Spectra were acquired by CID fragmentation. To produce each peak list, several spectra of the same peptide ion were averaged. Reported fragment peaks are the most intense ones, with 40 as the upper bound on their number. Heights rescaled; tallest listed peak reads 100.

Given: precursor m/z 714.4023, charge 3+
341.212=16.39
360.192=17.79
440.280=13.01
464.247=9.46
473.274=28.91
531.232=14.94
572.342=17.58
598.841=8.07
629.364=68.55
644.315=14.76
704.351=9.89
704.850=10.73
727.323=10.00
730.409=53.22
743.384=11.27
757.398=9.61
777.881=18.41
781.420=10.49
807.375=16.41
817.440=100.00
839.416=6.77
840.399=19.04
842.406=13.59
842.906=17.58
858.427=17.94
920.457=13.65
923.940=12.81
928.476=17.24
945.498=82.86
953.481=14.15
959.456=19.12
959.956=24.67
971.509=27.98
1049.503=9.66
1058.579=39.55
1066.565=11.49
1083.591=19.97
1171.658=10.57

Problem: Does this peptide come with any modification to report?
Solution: None to report.

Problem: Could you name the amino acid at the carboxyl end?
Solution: Arginine [R].

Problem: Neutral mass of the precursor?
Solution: 2140.185 Da, calculated as (m/z − 1.00728) × 3.

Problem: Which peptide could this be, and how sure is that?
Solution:
1. LLNVSTDNILIQSTGVIGQR 0.99

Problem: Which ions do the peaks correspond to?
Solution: 341.21 is b3+; 360.19 is y3+; 440.28 is b4+; 464.25 is y9-H2O++; 473.27 is y4+; 572.34 is y5+; 629.36 is y6+; 730.41 is y7+; 743.38 is b7+; 757.40 is y14++; 817.44 is y8+; 839.42 is b8-H2O+; 840.40 is b8-NH3+; 928.48 is y9-NH3+; 945.50 is y9+; 953.48 is b9-NH3+; 1058.58 is y10+; 1066.57 is b10-NH3+; 1083.59 is b10+; 1171.66 is y11+

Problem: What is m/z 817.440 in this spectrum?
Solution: m/z: 817.440 | Ion: y8+ | Description: the last 8 residues (STGVIGQR), charge 1+

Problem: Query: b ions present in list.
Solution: b3, b4, b7 and b10.

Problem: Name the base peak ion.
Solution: m/z 817.440 is y8+: the last 8 residues (STGVIGQR), charge 1+.

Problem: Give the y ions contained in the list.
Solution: y3, y4, y5, y6, y7, y8, y9, y10, y11 and y14.